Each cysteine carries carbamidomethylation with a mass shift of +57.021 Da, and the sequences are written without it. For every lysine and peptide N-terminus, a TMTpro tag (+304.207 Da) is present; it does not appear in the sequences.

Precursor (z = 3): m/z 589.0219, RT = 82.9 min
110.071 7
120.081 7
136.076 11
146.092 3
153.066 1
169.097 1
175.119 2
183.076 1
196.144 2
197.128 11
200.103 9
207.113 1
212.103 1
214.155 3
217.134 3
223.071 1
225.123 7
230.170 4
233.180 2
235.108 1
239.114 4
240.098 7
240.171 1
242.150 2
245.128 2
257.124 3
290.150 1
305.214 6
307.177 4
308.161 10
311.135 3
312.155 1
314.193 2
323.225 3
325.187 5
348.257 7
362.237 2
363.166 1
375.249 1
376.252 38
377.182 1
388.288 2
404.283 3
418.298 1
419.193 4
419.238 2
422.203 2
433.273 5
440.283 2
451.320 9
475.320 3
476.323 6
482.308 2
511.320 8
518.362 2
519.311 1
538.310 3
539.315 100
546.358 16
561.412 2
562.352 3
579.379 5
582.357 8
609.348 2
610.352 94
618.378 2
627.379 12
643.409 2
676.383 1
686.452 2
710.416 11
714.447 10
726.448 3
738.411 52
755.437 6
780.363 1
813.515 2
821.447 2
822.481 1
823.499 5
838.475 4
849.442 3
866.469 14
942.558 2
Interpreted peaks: y1 at 451.32, y2 at 579.38, y3 at 726.45, y4 at 823.50, y8 2+ at 610.35, b1 at 362.24, b2 at 433.27, b3 at 546.36, b4 at 643.41, b5 at 714.45, b6 at 813.52, b7 at 942.56, y2-NH3 at 562.35, a3 at 518.36, a5 at 686.45, imm F at 120.08, whole tag at 305.21
Match: GALPAVEPFQK - 0.99
Elemental formula: C70[13C]14H135N15[15N]4O21; Bond coverage: 10 of 10; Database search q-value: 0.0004; Protein match: DNA-directed RNA polymerases I and III subunit RPAC2 (Polr1d, A0A8I6AK96); Organism: Rattus norvegicus; Measured neutral mass: 1764.044 Da

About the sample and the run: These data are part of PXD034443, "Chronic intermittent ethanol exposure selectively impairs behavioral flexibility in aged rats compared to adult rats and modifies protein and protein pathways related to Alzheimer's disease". The sample under study is from Rattus norvegicus. Conditions of this sample: material: hippocampus; time: young adult (8 weeks old at start); tmt mix: ethanol gavage and water gavage rats; fraction: 9. Proteins were cut into peptides with trypsin. MS/MS acquired on Q Exactive HF.